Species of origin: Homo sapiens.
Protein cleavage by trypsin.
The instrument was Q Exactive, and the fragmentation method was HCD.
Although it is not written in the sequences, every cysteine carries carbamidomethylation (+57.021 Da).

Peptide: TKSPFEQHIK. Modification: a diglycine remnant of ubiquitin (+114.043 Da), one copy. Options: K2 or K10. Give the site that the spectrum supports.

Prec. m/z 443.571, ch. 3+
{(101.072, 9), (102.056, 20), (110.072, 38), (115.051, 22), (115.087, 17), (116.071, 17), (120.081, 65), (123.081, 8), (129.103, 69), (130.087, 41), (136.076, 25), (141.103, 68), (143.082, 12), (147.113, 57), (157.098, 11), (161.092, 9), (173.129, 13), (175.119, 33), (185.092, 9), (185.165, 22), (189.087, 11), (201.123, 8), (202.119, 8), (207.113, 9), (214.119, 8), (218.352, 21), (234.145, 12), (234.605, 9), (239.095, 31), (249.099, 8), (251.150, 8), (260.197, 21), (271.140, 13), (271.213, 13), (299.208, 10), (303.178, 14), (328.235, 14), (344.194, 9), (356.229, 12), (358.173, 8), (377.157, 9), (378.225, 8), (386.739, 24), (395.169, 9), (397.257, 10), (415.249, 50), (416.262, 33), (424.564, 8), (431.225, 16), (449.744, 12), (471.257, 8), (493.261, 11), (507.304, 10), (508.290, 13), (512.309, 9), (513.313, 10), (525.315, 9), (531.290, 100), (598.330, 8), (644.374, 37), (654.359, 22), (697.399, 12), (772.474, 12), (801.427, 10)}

y_1 at 147.113, y_2 at 260.197 and y_5 at 654.359 will fit K2 but will not fit K10. The modified residue is K2: TK(gg)SPFEQHIK.

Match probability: 99%
Ions assigned:
147.11  y_1
260.20  y_2
397.26  y_3
525.32  y_4
654.36  y_5
801.43  y_6
449.74  y_7^2
493.26  y_8^2
344.19  b_2
431.23  b_3
129.10  y_1-18
130.09  y_1-17
507.30  y_4-18
508.29  y_4-17
207.11  b_3-18^2
377.16  internal-EQH-18
395.17  internal-EQH
101.07  Imm-Q
102.06  Imm-E
110.07  Imm-H
120.08  Imm-F